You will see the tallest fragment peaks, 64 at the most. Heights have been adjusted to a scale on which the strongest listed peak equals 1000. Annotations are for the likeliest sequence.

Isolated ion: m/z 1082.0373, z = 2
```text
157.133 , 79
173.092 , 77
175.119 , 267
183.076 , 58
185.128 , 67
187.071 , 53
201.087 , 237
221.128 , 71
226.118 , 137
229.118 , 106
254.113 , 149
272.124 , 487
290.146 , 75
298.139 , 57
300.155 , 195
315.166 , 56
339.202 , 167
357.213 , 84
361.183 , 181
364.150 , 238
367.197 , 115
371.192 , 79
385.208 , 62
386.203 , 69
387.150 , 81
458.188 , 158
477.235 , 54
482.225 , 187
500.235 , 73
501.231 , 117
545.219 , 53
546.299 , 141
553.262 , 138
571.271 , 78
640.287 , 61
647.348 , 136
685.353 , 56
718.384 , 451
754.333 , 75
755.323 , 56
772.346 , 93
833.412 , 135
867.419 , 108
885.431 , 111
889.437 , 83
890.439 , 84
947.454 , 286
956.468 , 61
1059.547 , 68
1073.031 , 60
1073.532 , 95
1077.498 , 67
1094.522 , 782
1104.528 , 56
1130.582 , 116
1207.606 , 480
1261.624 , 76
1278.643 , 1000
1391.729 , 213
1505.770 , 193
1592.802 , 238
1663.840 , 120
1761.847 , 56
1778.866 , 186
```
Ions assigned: y12 = 1278.643; y10 = 1094.522; b3 = 272.124; y11 = 1207.606; y7 = 718.384; y9 = 947.454; y1 = 175.119; y15 = 1592.802; b2 = 201.087; y13 = 1391.729; internal AID = 300.155; y14 = 1505.770; b5-H2O = 482.225; y17 = 1778.866; y3 = 361.183; b3-H2O = 254.113; y5 = 546.299; b6-H2O = 553.262; y6 = 647.348; y8 = 833.412; y16 = 1663.840; b4-H2O = 367.197; b9 = 885.431; b9-H2O = 867.419; internal ID = 229.118; p-NH3 2+ = 1073.532; b8 = 772.346; a4 = 357.213; internal AI-CO = 157.133; internal AAID = 371.192; b6 = 571.271; a2 = 173.092; y12-NH3 = 1261.624; y2 = 290.146; b8-H2O = 754.333; b5 = 500.235; internal ASNI = 386.203; internal AI = 185.128; y10-NH3 = 1077.498; b4 = 385.208; b7-H2O = 640.287; b10 = 956.468; p-H2O 2+ = 1073.031; b2-H2O = 183.076; y17-NH3 = 1761.847; b8-NH3 = 755.323; internal SNI = 315.166; internal DA = 187.071
Best candidate: EAAIDASNIAIFNDATGKADR
Probability: 0.99
Other candidates: none found
Molecular formula: C91H147N27O34; Explained intensity: 84%; Bonds covered: 18 of 20; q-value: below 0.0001; Species: Aliivibrio salmonicida; Precursor neutral mass: 2162.060 Da

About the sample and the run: This sample is of Aliivibrio salmonicida LFI1238 origin. The study tests whether the fish pathogen Aliivibrio salmonicida LFI1238 can degrade and use chitin despite gene decay in its chitinolytic pathway. Proteomics was done on cultures grown on beta-chitin as the sole carbon source, split into supernatant, cell pellet and substrate-bound fractions, to detect the chitinase and lytic polysaccharide monooxygenases. The protease here was trypsin. The mass spectrometer used was Q Exactive, with HCD as the fragmentation method.